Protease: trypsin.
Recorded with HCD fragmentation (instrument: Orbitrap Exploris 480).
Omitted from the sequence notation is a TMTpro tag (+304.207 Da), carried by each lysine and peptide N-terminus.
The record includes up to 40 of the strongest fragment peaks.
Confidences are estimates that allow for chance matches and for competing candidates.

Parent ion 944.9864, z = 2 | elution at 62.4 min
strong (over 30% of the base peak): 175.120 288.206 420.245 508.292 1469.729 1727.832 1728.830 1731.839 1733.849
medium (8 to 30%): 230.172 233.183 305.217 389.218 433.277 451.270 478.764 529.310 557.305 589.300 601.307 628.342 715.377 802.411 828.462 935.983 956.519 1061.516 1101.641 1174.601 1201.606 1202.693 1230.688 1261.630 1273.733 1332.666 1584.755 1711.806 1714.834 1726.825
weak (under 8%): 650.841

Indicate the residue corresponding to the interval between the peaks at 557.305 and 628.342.
For a gap of 71.037, the match is alanine (A), with residue mass 71.037.

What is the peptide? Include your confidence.
#1 DHASIQMNVAEVDR - 0.99

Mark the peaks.
y1+ (175.120), y3+ (389.218), y5+ (589.300), y7+ (802.411), y9+ (1061.516), y10+ (1174.601), y11+ (1261.630), y12+ (1332.666), y13+ (1469.729), b1+ (420.245), b2+ (557.305), b3+ (628.342), b4+ (715.377), b5+ (828.462), b6+ (956.519), b8+ (1201.606), b8++ (601.307), b9++ (650.841), a2+ (529.310), precursor-H2O++ (935.983), cleaved tag (305.217)

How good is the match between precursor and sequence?
+7.9 ppm, based on a calculated m/z of 944.9790.

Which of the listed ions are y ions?
y1, y3, y5, y7, y9, y10, y11, y12 and y13.

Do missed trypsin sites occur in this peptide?
Missed cleavages: none.

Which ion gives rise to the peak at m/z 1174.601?
Ion: y10+. m/z: 1174.601. Corresponds to the last 10 residues (IQMNVAEVDR), charge 1+.